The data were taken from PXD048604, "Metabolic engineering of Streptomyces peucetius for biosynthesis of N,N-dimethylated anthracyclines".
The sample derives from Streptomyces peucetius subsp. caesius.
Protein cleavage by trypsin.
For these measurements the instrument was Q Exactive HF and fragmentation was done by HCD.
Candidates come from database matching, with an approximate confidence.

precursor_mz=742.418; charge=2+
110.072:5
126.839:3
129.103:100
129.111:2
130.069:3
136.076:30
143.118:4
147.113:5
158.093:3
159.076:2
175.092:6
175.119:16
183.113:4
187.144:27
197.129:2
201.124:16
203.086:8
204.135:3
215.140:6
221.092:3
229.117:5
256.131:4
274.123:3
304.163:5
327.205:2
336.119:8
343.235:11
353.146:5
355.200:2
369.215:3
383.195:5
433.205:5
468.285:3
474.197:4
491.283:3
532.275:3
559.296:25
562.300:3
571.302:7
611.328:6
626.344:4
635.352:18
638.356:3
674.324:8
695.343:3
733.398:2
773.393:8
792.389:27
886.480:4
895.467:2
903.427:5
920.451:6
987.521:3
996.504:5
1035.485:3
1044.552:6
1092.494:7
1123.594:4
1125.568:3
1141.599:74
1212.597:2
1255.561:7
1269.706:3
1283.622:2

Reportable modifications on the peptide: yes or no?
The answer is no.

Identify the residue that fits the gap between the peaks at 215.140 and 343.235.
The gap is 128.095, which matches lysine (K), residue mass 128.095.

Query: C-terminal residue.
Arginine, i.e. R.

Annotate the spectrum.
158.093 [y1-NH3]; 159.076 [internal GT]; 175.119 [y1]; 187.144 [a2]; 197.129 [b2-H2O]; 215.140 [b2]; 256.131 [internal PGT]; 343.235 [b3]; 369.215 [internal PGTL]; 468.285 [internal PGTLV]; 559.296 [y6]; 562.300 [y12-H2O++]; 571.302 [y12++]; 626.344 [y13-H2O++]; 635.352 [y13++]; 674.324 [y7]; 773.393 [y8]; 886.480 [y9]; 987.521 [y10]; 1044.552 [y11]; 1123.594 [y12-H2O]; 1141.599 [y12]

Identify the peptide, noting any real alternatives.
TIKPGTLVDGAAGQR
Confidence: 0.99
Looks chimeric with: EVYGDQPYVEER/2 at m/z 742.34, with 229.117 [b2]; 304.163 [y2]; 433.205 [y3]; 532.275 [y4]; 695.343 [y5]; 792.389 [y6]; 920.451 [y7]; 1092.494 [y9]; 1255.561 [y10]